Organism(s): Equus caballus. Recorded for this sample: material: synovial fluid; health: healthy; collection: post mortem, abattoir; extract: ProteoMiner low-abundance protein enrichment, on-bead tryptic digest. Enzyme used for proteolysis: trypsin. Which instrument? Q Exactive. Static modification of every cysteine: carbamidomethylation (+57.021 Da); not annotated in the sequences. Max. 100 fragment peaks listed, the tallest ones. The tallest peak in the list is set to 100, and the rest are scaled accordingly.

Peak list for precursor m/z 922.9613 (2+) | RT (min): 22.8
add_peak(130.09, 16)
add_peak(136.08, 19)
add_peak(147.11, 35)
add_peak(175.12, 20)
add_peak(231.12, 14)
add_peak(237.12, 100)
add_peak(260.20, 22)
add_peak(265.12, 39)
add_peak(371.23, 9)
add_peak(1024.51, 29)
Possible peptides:
* TYEEGLKHEANNAQLK (confidence 90%)
Monoisotopic mass: 1843.9064 Da; Precursor error: +0.9 ppm; Matched intensity: 89%; Bond coverage: 4 of 15; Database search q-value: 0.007; Protein: Stress-induced-phosphoprotein 1 (STIP1, F7E1X2); Residues: 94-109; Organism: Equus caballus; Precursor neutral mass: 1843.908 Da; Order not shown by the fragments: T1-Y2, E3-K7, H8-Q14
Labelled peaks: {"147.11": "y1", "260.20": "y2", "1024.51": "y9", "265.12": "b2", "130.09": "y1-NH3", "371.23": "y3-NH3", "237.12": "a2", "136.08": "imm. Y"}